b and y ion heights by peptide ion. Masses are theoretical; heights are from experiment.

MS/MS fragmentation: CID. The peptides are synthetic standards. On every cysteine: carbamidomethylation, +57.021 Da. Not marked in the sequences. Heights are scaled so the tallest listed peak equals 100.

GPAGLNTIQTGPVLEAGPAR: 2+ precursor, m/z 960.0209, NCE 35
283.140; 0.58 "b4"
343.209; 3.09 "y3"
396.224; 6.82 "b5"
400.230; 12.41 "y4"
471.267; 26.29 "y5"
510.267; 6.59 "b6"
534.296; 0.55 "y11^2+"
598.325; 0.34 "y12^2+"
600.310; 26.34 "y6"
611.315; 3.80 "b7"
654.867; 0.66 "y13^2+"
705.391; 1.77 "y14^2+"
713.394; 30.42 "y7"
724.399; 8.42 "b8"
762.412; 1.37 "y15^2+"
812.462; 2.16 "y8"
847.465; 5.54 "y17^2+"
852.457; 11.54 "b9"
909.515; 42.43 "y9"
931.510; 2.81 "y19^2+"
953.505; 0.07 "b10"
966.537; 78.61 "y10"
1010.527; 5.39 "b11"
1067.584; 73.93 "y11"
1107.579; 0.70 "b12"
1195.643; 100.00 "y12"
1206.648; 6.87 "b13"
1308.727; 32.52 "y13"
1319.732; 6.74 "b14"
1409.775; 22.39 "y14"
1448.774; 7.90 "b15"
1519.812; 5.79 "b16"
1523.818; 20.59 "y15"
1576.833; 1.73 "b17"
1636.902; 0.82 "y16"
1673.886; 0.06 "b18"
1693.923; 1.22 "y17"
1744.923; 2.24 "b19"
1764.960; 1.08 "y18"

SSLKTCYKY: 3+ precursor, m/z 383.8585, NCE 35
175.071; 8.21 "b2"
182.081; 1.84 "y1"
237.123; 0.10 "y3^2+"
259.153; 0.06 "b5^2+"
288.155; 0.15 "b3"
310.176; 0.43 "y2"
317.139; 0.39 "y4^2+"
339.168; 0.64 "b6^2+"
416.250; 0.14 "b4"
420.700; 0.02 "b7^2+"
431.710; 5.98 "y6^2+"
473.239; 1.06 "y3"
484.747; 1.72 "b8^2+"
488.252; 100.00 "y7^2+"
517.298; 0.25 "b5"
531.768; 20.73 "y8^2+"
633.270; 0.34 "y4"
677.329; 0.03 "b6"
734.318; 1.18 "y5"
840.392; 0.16 "b7"
862.413; 0.11 "y6"
975.497; 0.01 "y7"

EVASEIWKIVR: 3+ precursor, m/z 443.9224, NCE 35
175.119; 0.72 "y1"
229.118; 1.74 "b2"
258.187; 7.40 "y4^2+"
274.187; 2.54 "y2"
300.155; 0.39 "b3"
351.227; 11.20 "y5^2+"
387.187; 4.04 "b4"
387.271; 4.04 "y3"
407.769; 17.97 "y6^2+"
472.248; 75.54 "b8^2+"
472.290; 75.54 "y7^2+"
515.806; 89.50 "y8^2+"
516.230; 89.50 "b5"
551.324; 100.00 "y9^2+"
578.324; 0.71 "b10^2+"
600.859; 0.18 "y10^2+"
701.446; 0.04 "y5"
814.530; 0.03 "y6"
815.393; 0.03 "b7"
943.488; 0.03 "b8"
943.572; 0.03 "y7"

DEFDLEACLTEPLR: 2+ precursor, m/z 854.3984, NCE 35
245.077; 1.32 "b2"
288.203; 1.08 "y2"
385.256; 84.62 "y3"
392.145; 3.64 "b3"
480.253; 0.30 "y8^2+"
507.172; 7.60 "b4"
514.298; 100.00 "y4"
601.316; 1.23 "y10^2+"
615.346; 50.88 "y5"
620.256; 14.14 "b5"
658.829; 0.59 "y11^2+"
728.430; 27.81 "y6"
732.364; 19.19 "y12^2+"
749.299; 30.59 "b6"
796.885; 3.41 "y13^2+"
820.336; 30.18 "b7"
888.461; 55.81 "y7"
959.498; 68.90 "y8"
980.367; 16.67 "b8"
1088.541; 47.49 "y9"
1093.451; 29.10 "b9"
1194.498; 72.71 "b10"
1201.625; 10.06 "y10"
1316.651; 7.96 "y11"
1323.541; 42.58 "b11"
1420.594; 0.76 "b12"
1463.720; 1.30 "y12"
1533.678; 5.21 "b13"

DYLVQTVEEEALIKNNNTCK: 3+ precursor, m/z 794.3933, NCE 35
279.098; 12.09 "b2"
307.143; 0.16 "y2"
392.182; 21.70 "b3"
408.191; 0.30 "y3"
439.711; 2.34 "y7^2+"
491.250; 11.24 "b4"
496.253; 0.84 "y8^2+"
522.234; 0.69 "y4"
552.795; 2.09 "y9^2+"
588.314; 2.35 "y10^2+"
619.309; 3.16 "b5"
636.277; 1.35 "y5"
652.835; 2.45 "y11^2+"
717.356; 4.87 "y12^2+"
720.356; 4.41 "b6"
750.320; 5.84 "y6"
781.878; 7.06 "y13^2+"
816.430; 0.36 "b14^2+"
819.425; 2.01 "b7"
831.412; 11.78 "y14^2+"
873.451; 2.99 "b15^2+"
878.415; 2.65 "y7"
881.936; 35.23 "y15^2+"
930.473; 3.16 "b16^2+"
945.965; 100.00 "y16^2+"
948.467; 3.35 "b8"
987.494; 6.23 "b17^2+"
991.499; 1.74 "y8"
995.499; 81.74 "y17^2+"
1052.041; 47.29 "y18^2+"
1077.510; 0.66 "b9"
1104.583; 0.60 "y9"
1118.034; 2.77 "b19^2+"
1133.573; 0.43 "y19^2+"
1175.620; 0.61 "y10"
1206.552; 0.28 "b10"
1277.590; 0.49 "b11"
1304.663; 0.12 "y11"
1390.674; 0.05 "b12"
1433.705; 0.12 "y12"
1503.758; 0.12 "b13"
1661.816; 0.07 "y14"

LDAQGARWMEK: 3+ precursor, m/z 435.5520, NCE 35
147.113; 0.56 "y1"
204.102; 0.04 "y3^2+"
229.118; 10.50 "b2"
276.155; 0.22 "y2"
297.141; 0.16 "y4^2+"
300.155; 0.88 "b3"
356.690; 0.25 "b7^2+"
375.192; 0.57 "y5^2+"
407.196; 0.72 "y3"
410.710; 1.78 "y6^2+"
428.214; 0.51 "b4"
439.221; 3.89 "y7^2+"
449.730; 0.19 "b8^2+"
485.235; 0.20 "b5"
503.250; 6.22 "y8^2+"
515.250; 0.40 "b9^2+"
538.769; 100.00 "y9^2+"
556.273; 0.14 "b6"
579.772; 1.25 "b10^2+"
593.275; 0.57 "y4"
596.282; 71.53 "y10^2+"
712.374; 0.08 "b7"
749.376; 0.11 "y5"
820.413; 0.02 "y6"
877.435; 0.15 "y7"
898.453; 0.03 "b8"
1029.493; 0.07 "b9"

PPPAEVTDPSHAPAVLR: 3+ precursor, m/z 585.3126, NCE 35
175.119; 0.29 "y1"
195.113; 1.31 "b2"
278.184; 0.68 "y5^2+"
288.203; 0.55 "y2"
292.166; 0.17 "b3"
313.703; 0.36 "y6^2+"
363.203; 1.13 "b4"
382.232; 18.18 "y7^2+"
387.271; 0.60 "y3"
425.748; 3.43 "y8^2+"
458.309; 1.12 "y4"
474.275; 100.00 "y9^2+"
492.245; 1.87 "b5"
531.788; 1.77 "y10^2+"
555.361; 48.44 "y5"
564.770; 12.18 "b11^2+"
591.314; 1.49 "b6"
600.288; 6.83 "b12^2+"
626.398; 16.03 "y6"
631.846; 4.74 "y12^2+"
648.815; 0.28 "b13^2+"
684.333; 0.59 "b14^2+"
692.361; 0.77 "b7"
696.367; 4.43 "y13^2+"
731.886; 3.78 "y14^2+"
733.867; 1.48 "b15^2+"
763.457; 3.36 "y7"
780.412; 29.66 "y15^2+"
790.409; 1.62 "b16^2+"
807.388; 55.81 "b8"
828.939; 11.63 "y16^2+"
850.489; 1.05 "y8"
904.441; 0.12 "b9"
947.542; 3.36 "y9"
991.473; 4.30 "b10"
1062.569; 0.37 "y10"
1128.532; 0.17 "b11"
1163.617; 0.73 "y11"
1199.569; 0.15 "b12"
1262.685; 0.05 "y12"
1391.728; 0.02 "y13"

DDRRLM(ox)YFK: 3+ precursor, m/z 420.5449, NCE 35
147.113; 10.20 "y1"
194.085; 0.16 "b3^2+"
229.126; 0.56 "y3^2+"
231.061; 4.86 "b2"
272.135; 5.94 "b4^2+"
294.181; 3.26 "y2"
302.644; 0.98 "y4^2+"
328.677; 2.97 "b5^2+"
359.186; 3.88 "y5^2+"
387.162; 4.12 "b3"
402.195; 27.02 "b6^2+"
437.236; 1.79 "y6^2+"
457.245; 6.70 "y3"
483.727; 62.72 "b7^2+"
515.287; 13.22 "y7^2+"
543.263; 40.44 "b4"
557.261; 100.00 "b8^2+"
572.800; 1.48 "y8^2+"
604.280; 3.68 "y4"
656.347; 0.70 "b5"
717.364; 1.59 "y5"
803.383; 0.19 "b6"
873.465; 0.05 "y6"
966.446; 0.44 "b7"
1029.566; 0.05 "y7"

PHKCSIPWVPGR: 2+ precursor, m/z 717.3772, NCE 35
232.140; 1.03 "y2"
235.119; 22.44 "b2"
329.193; 44.78 "y3"
356.200; 4.43 "y6^2+"
362.184; 2.70 "b6^2+"
363.214; 12.41 "b3"
428.262; 11.10 "y4"
456.259; 15.25 "y8^2+"
523.245; 7.73 "b4"
536.274; 5.21 "y9^2+"
553.284; 6.55 "b9^2+"
600.321; 40.16 "y10^2+"
601.811; 8.61 "b10^2+"
610.277; 17.44 "b5"
614.341; 41.87 "y5"
630.321; 10.93 "b11^2+"
668.851; 33.13 "y11^2+"
711.394; 100.00 "y6"
723.361; 9.05 "b6"
820.413; 2.47 "b7"
824.478; 14.78 "y7"
911.510; 20.62 "y8"
1006.493; 7.60 "b8"
1071.540; 57.57 "y9"
1105.561; 40.09 "b9"
1199.635; 26.61 "y10"
1202.614; 0.69 "b10"
1259.635; 4.11 "b11"

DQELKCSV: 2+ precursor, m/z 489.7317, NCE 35
205.118; 7.46 "y2"
244.093; 56.54 "b2"
247.126; 0.19 "y4^2+"
307.661; 0.25 "b5^2+"
365.149; 25.24 "y3"
368.189; 2.12 "y6^2+"
373.135; 37.89 "b3"
387.676; 2.23 "b6^2+"
431.192; 25.78 "b7^2+"
432.218; 9.13 "y7^2+"
493.244; 0.31 "y4"
606.328; 54.15 "y5"
614.314; 7.91 "b5"
735.371; 100.00 "y6"
774.345; 18.57 "b6"
861.377; 43.41 "b7"
863.429; 1.09 "y7"

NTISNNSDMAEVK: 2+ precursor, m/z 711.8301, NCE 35
216.098; 4.13 "b2"
246.181; 5.86 "y2"
329.182; 11.40 "b3"
346.668; 0.24 "y6^2+"
375.224; 6.20 "y3"
416.214; 4.09 "b4"
446.261; 9.03 "y4"
447.205; 0.40 "y8^2+"
504.227; 2.69 "y9^2+"
530.257; 2.11 "b5"
577.301; 6.36 "y5"
604.285; 28.56 "y11^2+"
644.300; 3.85 "b6"
654.809; 9.02 "y12^2+"
692.328; 5.73 "y6"
731.332; 0.94 "b7"
779.360; 9.54 "y7"
846.359; 2.64 "b8"
893.403; 10.99 "y8"
977.399; 1.93 "b9"
1007.446; 18.99 "y9"
1048.436; 4.31 "b10"
1094.478; 100.00 "y10"
1177.479; 8.33 "b11"
1207.562; 22.01 "y11"
1276.547; 8.19 "b12"
1308.610; 0.06 "y12"

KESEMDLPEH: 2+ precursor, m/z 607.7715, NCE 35
258.145; 6.75 "b2"
285.119; 7.08 "y2"
303.134; 0.85 "b5^2+"
345.177; 1.67 "b3"
371.165; 1.39 "y6^2+"
382.172; 73.44 "y3"
417.189; 0.59 "b7^2+"
435.687; 0.88 "y7^2+"
465.715; 0.46 "b8^2+"
474.219; 6.02 "b4"
479.203; 1.42 "y8^2+"
495.256; 92.58 "y4"
530.237; 3.41 "b9^2+"
543.724; 3.88 "y9^2+"
610.283; 0.40 "y5"
720.287; 100.00 "b6"
741.324; 19.51 "y6"
833.371; 81.45 "b7"
870.366; 6.04 "y7"
930.424; 6.59 "b8"
957.398; 44.95 "y8"
1059.466; 85.94 "b9"
1086.441; 45.17 "y9"